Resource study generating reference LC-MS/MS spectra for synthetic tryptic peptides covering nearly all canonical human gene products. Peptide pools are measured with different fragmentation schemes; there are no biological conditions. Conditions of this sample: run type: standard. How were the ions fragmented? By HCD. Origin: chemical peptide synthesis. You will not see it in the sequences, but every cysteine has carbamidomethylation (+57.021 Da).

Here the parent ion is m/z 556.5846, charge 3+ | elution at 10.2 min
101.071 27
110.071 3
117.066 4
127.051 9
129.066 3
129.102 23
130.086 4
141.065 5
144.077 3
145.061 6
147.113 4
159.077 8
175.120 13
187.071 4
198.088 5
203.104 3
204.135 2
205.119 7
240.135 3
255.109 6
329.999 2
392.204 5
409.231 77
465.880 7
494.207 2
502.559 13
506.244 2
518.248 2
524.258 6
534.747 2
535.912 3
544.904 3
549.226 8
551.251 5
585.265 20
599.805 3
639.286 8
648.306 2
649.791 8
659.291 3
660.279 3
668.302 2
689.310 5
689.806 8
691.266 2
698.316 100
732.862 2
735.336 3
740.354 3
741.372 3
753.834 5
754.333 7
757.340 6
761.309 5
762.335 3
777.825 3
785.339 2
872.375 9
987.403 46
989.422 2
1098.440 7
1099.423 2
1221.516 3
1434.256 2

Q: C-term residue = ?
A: R, arginine.

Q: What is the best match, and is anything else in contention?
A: GSQPETRTGDDDPHR (confident)

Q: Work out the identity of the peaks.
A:
imm. Q 101.071
imm. H 110.071
a2 117.066
b2-H2O 127.051
TG-H2O internal 141.065
b2 145.061
TG internal 159.077
y1 175.120
y3++ 205.119
b3-H2O 255.109
y3-NH3 392.204
y3 409.231
y12+++ 465.880
y4-H2O 506.244
y4 524.258
y9++ 534.747
y10++ 585.265
y5 639.286
y11++ 649.791
y12-H2O++ 689.310
y12-NH3++ 689.806
y12++ 698.316
y13-NH3++ 753.834
y13-NH3++ isotope 754.333